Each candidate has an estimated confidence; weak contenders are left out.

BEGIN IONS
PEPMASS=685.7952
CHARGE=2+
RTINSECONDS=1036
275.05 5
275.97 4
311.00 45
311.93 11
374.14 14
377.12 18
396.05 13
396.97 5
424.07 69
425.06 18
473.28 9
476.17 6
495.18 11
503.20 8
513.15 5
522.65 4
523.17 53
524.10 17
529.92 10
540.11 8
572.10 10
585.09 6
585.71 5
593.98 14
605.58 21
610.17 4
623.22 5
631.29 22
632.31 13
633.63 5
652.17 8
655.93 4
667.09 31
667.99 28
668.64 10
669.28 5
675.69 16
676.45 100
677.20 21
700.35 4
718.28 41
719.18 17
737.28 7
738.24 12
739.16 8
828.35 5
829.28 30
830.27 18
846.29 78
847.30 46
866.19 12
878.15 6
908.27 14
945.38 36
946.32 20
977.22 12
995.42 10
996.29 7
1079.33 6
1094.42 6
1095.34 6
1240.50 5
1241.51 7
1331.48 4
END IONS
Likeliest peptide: GCMGNGNNFVTEK (90%); else GCMGNGNNVFTEK (10%)
Two adjacent residues could be the other way round.
Formula: C55H87N17O20S2 | Mass error: +0.3 ppm | Matched intensity: 17% | Bonds covered: 6 of 12 | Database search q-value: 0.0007 | Precursor neutral mass: 1369.576 Da
Annotated peaks (top candidate): 377.12 = y(3); 476.17 = y(4); 503.20 = b(6)-NH3; 623.22 = y(5); 676.45 = precursor-H2O^2+; 737.28 = y(6); 878.15 = b(9)-NH3; 908.27 = y(8); 977.22 = b(10)-NH3; 1079.33 = y(10)

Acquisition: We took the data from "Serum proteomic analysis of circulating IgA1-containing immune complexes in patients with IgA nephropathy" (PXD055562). Biological source: Homo sapiens. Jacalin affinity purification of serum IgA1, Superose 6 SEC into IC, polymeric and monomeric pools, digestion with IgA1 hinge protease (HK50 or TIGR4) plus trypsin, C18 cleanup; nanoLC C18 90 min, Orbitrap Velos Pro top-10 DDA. The proteins had been digested by trypsin. The spectra were recorded on LTQ Orbitrap Velos. Expect fragment mass errors of up to 0.5 m/z.